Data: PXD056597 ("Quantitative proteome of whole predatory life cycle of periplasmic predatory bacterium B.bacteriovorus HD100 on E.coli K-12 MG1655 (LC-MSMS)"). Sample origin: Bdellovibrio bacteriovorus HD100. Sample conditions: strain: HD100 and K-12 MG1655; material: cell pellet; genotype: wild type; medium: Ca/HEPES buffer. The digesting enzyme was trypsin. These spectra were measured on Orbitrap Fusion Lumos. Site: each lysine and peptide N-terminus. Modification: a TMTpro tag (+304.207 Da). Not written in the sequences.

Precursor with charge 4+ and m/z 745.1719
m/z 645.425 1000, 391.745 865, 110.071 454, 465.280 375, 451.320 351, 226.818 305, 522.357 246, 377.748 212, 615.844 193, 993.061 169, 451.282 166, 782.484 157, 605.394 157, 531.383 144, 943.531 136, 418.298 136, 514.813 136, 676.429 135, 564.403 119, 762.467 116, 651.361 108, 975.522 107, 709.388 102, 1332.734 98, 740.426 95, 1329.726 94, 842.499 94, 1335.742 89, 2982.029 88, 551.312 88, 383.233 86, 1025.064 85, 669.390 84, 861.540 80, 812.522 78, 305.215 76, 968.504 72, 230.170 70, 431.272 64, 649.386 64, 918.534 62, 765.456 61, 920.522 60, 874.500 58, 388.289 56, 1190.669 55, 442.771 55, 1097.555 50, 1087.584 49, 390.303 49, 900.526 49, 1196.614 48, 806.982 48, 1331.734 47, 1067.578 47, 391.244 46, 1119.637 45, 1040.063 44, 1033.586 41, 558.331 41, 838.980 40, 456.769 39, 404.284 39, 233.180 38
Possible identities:
1) ILNHFVSDAFKDELAM(+15.99)AK: 99%
Modifications: oxidation on M16
Formula: C117[13C]21H220N26[15N]6O37S
Calculated monoisotopic mass: 2976.6565 Da
Explained intensity: 67%
Bond coverage: 13 of 17
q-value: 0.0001
Protein: Uncharacterized protein (Bd0857, Q6MPJ6)
Protein positions: 11-28
Protein's organism: Bdellovibrio bacteriovorus
Measured neutral mass: 2976.658 Da
Fragment annotation:
  110.071 immonium H
  305.215 whole tag
  383.233 b4-NH3++
  390.303 a1
  391.745 b4++
  418.298 b1
  451.320 y1
  456.769 b5-NH3++
  465.280 b5++
  514.813 b6++
  522.357 y2
  531.383 b2
  558.331 b7++
  605.394 y3-CH4SO
  615.844 b8++
  645.425 b3
  651.361 b9++
  669.390 y3
  676.429 y4-CH4SO
  740.426 y4
  782.484 b4
  806.982 y9-CH4SO++
  838.980 y9++
  842.499 y10-CH4SO++
  874.500 y10++
  943.531 y12-CH4SO++
  975.522 y12++
  993.061 y13-CH4SO++
  1025.064 y13++
  1033.586 y7-CH4SO
Apparently also in the isolation window: GSLSIVNSGAYATFLK (3+, m/z 746.10): y2 564.403, b4 649.386, b5 762.467, y4 812.522, b6 861.540, b9 1119.637, b10 1190.669